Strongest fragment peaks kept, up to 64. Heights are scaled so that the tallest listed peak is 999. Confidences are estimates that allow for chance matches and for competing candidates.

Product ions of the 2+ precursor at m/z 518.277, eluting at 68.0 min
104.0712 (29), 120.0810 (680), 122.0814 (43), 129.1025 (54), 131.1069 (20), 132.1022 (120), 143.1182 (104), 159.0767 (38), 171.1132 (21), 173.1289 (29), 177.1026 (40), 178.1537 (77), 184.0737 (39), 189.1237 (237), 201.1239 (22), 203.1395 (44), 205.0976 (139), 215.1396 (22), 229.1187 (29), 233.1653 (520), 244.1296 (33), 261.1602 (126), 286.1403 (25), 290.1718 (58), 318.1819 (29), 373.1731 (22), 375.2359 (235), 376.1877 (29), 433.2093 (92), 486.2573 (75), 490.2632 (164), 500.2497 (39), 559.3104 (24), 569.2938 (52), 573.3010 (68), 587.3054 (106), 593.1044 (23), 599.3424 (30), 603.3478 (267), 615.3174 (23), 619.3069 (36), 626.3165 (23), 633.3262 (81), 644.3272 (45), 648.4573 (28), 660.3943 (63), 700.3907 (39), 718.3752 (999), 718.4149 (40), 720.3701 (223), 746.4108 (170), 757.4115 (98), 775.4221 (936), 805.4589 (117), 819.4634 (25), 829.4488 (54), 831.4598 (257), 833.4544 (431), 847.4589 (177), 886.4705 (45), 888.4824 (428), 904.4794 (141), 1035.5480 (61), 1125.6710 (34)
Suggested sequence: FGIDLDTRV
ID confidence: near certain
Modified residues: none; Elemental formula: C46H74N12O15; Cleavages seen: 6 of 8; Protein: ATP-binding cassette sub-family F member 2 (ABCF2, Q9UG63); Precursor neutral mass: 1034.539 Da
Peaks accounted for:
104.0712 29 ?
120.0810 680 immonium F
122.0814 43 ?
129.1025 54 ?
131.1069 20 ?
132.1022 120 ?
143.1182 104 ?
159.0767 38 ?
171.1132 21 ?
173.1289 29 ?
177.1026 40 a_2
178.1537 77 ?
184.0737 39 ?
189.1237 237 ?
201.1239 22 ?
203.1395 44 ?
205.0976 139 b_2
215.1396 22 ?
229.1187 29 ?
233.1653 520 ?
244.1296 33 ?
261.1602 126 ?
286.1403 25 int. GID
290.1718 58 ?
318.1819 29 b_3
373.1731 22 ?
375.2359 235 y_3
376.1877 29 ?
433.2093 92 b_4
486.2573 75 ?
490.2632 164 y_4
500.2497 39 ?
559.3104 24 ?
569.2938 52 ?
573.3010 68 ?
587.3054 106 ?
593.1044 23 ?
599.3424 30 ?
603.3478 267 y_5
615.3174 23 ?
619.3069 36 ?
626.3165 23 ?
633.3262 81 ?
644.3272 45 ?
648.4573 28 ?
660.3943 63 ?
700.3907 39 ?
718.3752 999 y_6
718.4149 40 ?
720.3701 223 ?
746.4108 170 ?
757.4115 98 ?
775.4221 936 ?
805.4589 117 ?
819.4634 25 ?
829.4488 54 ?
831.4598 257 y_7
833.4544 431 ?
847.4589 177 ?
886.4705 45 ?
888.4824 428 y_8
904.4794 141 ?
1035.5480 61 p
1125.6710 34 ?
Likely also present: FLDKELTGL/2 at m/z 518.29, with y_1 132.1022, y_2 189.1237, b_2 261.1602, y_3 290.1718, b_3 376.1877, b_5 633.3262, y_6 660.3943, b_6 746.4108, y_7 775.4221, b_7 847.4589, b_8 904.4794

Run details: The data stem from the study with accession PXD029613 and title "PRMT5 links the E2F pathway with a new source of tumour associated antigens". Sample species: Homo sapiens. The sample: strain: HCT116; material: colon cancer cells. There was no protease digestion in this experiment. Source instrument: Orbitrap Fusion Lumos.